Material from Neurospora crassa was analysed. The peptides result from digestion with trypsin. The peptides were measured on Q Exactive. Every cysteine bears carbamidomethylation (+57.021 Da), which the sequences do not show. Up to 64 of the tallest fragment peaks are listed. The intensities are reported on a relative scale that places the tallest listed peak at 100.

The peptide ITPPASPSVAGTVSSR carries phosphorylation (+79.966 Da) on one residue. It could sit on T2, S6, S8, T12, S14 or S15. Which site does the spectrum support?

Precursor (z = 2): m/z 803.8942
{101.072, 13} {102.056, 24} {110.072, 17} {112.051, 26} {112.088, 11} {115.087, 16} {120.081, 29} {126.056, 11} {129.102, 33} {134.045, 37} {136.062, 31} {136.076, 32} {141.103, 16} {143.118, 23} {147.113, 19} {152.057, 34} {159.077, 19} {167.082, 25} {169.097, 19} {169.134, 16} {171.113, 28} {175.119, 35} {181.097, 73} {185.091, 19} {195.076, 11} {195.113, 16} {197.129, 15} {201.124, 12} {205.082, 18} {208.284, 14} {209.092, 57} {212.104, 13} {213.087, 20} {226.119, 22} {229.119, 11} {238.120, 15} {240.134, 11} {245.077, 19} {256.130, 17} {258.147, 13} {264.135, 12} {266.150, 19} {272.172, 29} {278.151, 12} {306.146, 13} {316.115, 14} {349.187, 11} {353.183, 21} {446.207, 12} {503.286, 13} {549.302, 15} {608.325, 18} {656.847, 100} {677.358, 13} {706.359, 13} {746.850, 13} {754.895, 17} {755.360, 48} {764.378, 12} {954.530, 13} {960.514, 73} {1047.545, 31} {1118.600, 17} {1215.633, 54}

Result: site T2, IT(ph)PPASPSVAGTVSSR. Localization to T2 is in line with y(14)++ at 656.847, y(11) at 1047.545 and y(13) at 1215.633; localization to S6 is not. y(14)++ at 656.847, y(11) at 1047.545 and y(13) at 1215.633 can be explained by T2 but not by S8. y(14)++ at 656.847, y(11) at 1047.545 and y(13) at 1215.633 can be explained by T2 but not by T12.

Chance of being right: 99%
Identified fragments: y(1) = 175.119, y(3) = 349.187, y(5) = 549.302, y(7) = 677.358, y(10) = 960.514, y(11) = 1047.545, y(12) = 1118.600, y(13) = 1215.633, y(13)++ = 608.325, y(14)++ = 656.847, b(2)-H3PO4 = 197.129, int PAS-H2O = 238.120, int SVA-H2O = 240.134, int PAS = 256.130, int SVA = 258.147, int PPA = 266.150, int PPAS = 353.183, immonium R-NH3 = 112.088